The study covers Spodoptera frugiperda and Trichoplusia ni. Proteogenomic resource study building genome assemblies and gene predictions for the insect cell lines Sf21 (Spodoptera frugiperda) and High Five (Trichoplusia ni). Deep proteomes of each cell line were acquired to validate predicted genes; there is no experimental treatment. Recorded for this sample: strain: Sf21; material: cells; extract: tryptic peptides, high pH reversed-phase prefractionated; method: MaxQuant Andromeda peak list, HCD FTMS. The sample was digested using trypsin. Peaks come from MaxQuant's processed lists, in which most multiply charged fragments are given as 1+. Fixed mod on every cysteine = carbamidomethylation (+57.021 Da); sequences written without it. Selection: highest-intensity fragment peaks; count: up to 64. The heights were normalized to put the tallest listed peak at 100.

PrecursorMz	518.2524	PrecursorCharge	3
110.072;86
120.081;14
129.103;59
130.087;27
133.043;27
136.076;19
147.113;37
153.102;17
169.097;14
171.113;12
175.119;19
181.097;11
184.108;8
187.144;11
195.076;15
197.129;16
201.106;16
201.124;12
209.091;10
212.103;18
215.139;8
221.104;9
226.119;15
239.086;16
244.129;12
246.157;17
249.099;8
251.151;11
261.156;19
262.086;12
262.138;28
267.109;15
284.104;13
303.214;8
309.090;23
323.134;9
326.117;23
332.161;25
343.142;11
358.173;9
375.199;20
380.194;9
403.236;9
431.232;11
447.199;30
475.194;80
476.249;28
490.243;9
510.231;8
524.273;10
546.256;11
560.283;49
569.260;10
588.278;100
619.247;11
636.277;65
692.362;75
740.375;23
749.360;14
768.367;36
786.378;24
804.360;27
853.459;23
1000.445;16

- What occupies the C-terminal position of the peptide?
  K = lysine.

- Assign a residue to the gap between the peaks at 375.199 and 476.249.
  The difference is 101.050, which corresponds to threonine (T), residue mass 101.048.

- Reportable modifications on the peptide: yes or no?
  No, none to report.

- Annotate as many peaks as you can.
  - y_1 +K, 147.113
- y_2 +N, 261.156
- y_3 +N, 375.199
- y_4 +T, 476.249
- y_5 +C, 636.277
- y_6 +I, 749.360
- y_1-H2O, 129.103
- y_1-NH3, 130.087
- y_2-NH3, 244.129
- y_3-NH3, 358.173
- y_5-NH3, 619.247
- b_2-H2O, 209.091
- b_4-H2O, 475.194
- b_5-H2O, 588.278
- b_7-H2O, 786.378
- int(EHL), 380.194
- immonium H, 110.072
- immonium C(cam), 133.043

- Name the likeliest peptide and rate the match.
  EPEHLPTICTNNK (high, 99%)

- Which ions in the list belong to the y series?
  y1, y2, y3, y4, y5 and y6.